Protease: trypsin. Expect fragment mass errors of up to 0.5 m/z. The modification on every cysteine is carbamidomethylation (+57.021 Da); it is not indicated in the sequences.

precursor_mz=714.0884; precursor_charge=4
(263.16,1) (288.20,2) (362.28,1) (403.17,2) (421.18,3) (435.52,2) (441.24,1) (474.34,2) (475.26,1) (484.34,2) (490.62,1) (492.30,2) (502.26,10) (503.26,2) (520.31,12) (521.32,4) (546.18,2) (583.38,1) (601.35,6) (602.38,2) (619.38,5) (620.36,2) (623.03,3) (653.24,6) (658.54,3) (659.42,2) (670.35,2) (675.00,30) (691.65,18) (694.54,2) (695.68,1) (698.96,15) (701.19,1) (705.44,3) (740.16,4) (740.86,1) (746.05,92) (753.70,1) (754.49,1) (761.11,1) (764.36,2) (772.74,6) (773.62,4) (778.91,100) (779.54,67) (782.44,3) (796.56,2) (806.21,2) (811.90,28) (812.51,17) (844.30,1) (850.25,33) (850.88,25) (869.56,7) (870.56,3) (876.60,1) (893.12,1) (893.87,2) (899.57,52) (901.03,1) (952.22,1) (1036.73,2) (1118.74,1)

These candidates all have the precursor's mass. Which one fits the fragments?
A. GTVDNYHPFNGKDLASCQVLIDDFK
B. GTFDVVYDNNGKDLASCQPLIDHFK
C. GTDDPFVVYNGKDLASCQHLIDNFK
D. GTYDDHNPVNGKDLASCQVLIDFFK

Select B (GTFDVVYDNNGKDLASCQPLIDHFK). b and y ions with a match: 5 for A, 19 for B, 9 for C and 10 for D.

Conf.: 0.99
Peak annotations:
- b3-H2O, 288.20
- b4, 421.18
- y7++, 435.52
- b5-H2O, 502.26
- b5-H2O isotope, 503.26
- b5, 520.31
- b5 isotope, 521.32
- b6-H2O, 601.35
- b6-H2O isotope, 602.38
- b6, 619.38
- b6 isotope, 620.36
- y10++, 623.03
- y11++, 658.54
- y18+++, 691.65
- y19+++, 746.05
- y20+++, 778.91
- b7, 782.44
- y21+++, 811.90
- y22+++, 850.25
- y7, 869.56
- y7 isotope, 870.56
- y23+++, 899.57